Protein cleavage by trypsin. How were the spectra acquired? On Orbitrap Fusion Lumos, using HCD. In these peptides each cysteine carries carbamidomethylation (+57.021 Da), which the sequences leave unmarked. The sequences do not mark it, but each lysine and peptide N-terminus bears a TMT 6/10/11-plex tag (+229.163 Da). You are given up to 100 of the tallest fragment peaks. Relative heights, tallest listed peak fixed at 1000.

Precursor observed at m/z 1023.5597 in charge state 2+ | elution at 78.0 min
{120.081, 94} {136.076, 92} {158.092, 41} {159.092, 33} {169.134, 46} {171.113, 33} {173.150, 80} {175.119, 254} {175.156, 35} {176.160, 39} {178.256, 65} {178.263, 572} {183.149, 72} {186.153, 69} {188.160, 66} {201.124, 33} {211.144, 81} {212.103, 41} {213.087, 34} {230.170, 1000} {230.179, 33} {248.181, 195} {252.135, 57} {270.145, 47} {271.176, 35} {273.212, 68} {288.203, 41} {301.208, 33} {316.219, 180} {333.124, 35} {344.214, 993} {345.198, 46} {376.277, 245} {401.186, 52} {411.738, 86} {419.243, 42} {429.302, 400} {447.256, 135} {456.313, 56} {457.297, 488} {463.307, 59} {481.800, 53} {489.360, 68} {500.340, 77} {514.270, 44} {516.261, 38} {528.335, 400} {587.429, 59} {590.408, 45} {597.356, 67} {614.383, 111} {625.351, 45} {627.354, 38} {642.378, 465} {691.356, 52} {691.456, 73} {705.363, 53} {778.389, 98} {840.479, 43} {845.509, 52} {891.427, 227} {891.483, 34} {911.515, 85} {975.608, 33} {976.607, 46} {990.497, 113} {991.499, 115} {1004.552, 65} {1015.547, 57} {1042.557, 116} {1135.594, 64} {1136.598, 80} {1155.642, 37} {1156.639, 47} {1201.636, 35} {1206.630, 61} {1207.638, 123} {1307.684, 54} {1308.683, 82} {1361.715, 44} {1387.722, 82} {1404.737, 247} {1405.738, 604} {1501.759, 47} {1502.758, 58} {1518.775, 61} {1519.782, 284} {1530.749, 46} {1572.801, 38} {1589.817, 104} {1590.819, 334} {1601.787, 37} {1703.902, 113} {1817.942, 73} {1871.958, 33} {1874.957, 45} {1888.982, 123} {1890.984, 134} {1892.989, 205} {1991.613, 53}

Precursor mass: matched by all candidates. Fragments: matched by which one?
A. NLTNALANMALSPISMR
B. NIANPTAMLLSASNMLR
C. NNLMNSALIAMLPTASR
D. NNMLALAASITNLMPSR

(B)
Ion types: b and y; matched: 5 for A, 20 for B, 3 for C and 3 for D.

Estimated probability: 99%
Fragment assignments: [(175.119, "y1"), (288.203, "y2"), (419.243, "y3"), (691.356, "y6"), (778.389, "y7"), (1004.552, "y9"), (1135.594, "y10"), (1206.630, "y11"), (1307.684, "y12"), (1404.737, "y13"), (1518.775, "y14"), (1589.817, "y15"), (344.214, "b1"), (457.297, "b2"), (528.335, "b3"), (642.378, "b4"), (840.479, "b6"), (911.515, "b7"), (1042.557, "b8"), (1155.642, "b9"), (158.092, "y1-NH3"), (271.176, "y2-NH3"), (516.261, "y4-NH3"), (1501.759, "y14-NH3"), (1572.801, "y15-NH3"), (625.351, "b4-NH3"), (316.219, "a1"), (429.302, "a2"), (500.340, "a3"), (614.383, "a4"), (252.135, "internal PTA-H2O"), (270.145, "internal PTA"), (333.124, "internal SNM"), (401.186, "internal PTAM"), (514.270, "internal PTAML"), (627.354, "internal PTAMLL"), (230.170, "cleaved tag"), (1136.598, "y10 isotope"), (1156.639, "b9 isotope"), (1308.683, "y12 isotope"), (1502.758, "y14-NH3 isotope")]